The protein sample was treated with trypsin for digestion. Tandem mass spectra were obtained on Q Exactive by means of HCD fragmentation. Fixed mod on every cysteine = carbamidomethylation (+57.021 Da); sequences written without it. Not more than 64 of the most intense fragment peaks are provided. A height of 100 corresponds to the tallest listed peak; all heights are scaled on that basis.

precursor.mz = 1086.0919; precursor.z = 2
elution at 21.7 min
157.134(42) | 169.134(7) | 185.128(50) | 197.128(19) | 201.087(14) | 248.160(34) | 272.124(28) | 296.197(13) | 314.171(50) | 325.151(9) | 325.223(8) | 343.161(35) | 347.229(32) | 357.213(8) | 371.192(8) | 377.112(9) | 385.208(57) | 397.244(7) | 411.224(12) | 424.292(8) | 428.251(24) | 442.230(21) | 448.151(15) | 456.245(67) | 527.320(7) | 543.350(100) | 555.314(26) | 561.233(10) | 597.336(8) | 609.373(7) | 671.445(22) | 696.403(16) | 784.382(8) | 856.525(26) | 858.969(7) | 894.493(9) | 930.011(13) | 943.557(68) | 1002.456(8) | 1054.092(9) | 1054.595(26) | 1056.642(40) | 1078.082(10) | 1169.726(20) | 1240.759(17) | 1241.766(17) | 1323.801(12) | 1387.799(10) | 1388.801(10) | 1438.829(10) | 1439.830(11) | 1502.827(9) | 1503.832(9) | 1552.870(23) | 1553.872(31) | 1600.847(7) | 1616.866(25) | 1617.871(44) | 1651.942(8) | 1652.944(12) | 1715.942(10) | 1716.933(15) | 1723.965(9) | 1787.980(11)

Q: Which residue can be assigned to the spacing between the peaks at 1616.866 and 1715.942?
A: The gap comes to 99.076. The residue that fits is valine (V), residue mass 99.068.

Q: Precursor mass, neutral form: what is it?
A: M = (m/z − 1.00728) × 2 = 2170.169 Da.

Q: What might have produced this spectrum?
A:
1) AIEAAVNDM(ox)ALISGQKPVVTK (very strong)

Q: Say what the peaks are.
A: a(2) = 157.134; internal PV-CO = 169.134; b(2) = 185.128; internal PV = 197.128; internal EA = 201.087; y(2) = 248.160; internal EAA = 272.124; internal PVV = 296.197; b(3) = 314.171; internal KPV = 325.223; y(3) = 347.229; a(4) = 357.213; internal EAAV = 371.192; internal NDM(ox) = 377.112; b(4) = 385.208; internal PVVT = 397.244; internal KPVV = 424.292; a(5) = 428.251; internal NDM(ox)A = 448.151; b(5) = 456.245; a(6) = 527.320; y(5) = 543.350; b(6) = 555.314; y(6) = 671.445; b(8) = 784.382; y(8) = 856.525; y(9) = 943.557; b(10) = 1002.456; prec-CH4SO++ = 1054.092; y(10) = 1056.642; y(11) = 1169.726; y(12) = 1240.759; y(12) isotope = 1241.766; y(13)-CH4SO = 1323.801; y(13) = 1387.799; y(13) isotope = 1388.801; y(14)-CH4SO = 1438.829; y(14)-CH4SO isotope = 1439.830; y(14) = 1502.827; y(14) isotope = 1503.832; y(15)-CH4SO = 1552.870; y(15)-CH4SO isotope = 1553.872; y(15) = 1616.866; y(15) isotope = 1617.871; y(16)-CH4SO = 1651.942; y(16)-CH4SO isotope = 1652.944; y(16) = 1715.942; y(16) isotope = 1716.933

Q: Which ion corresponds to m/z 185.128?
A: mz=185.128; ion=b(2); description=the first 2 residues (AI), charge 1+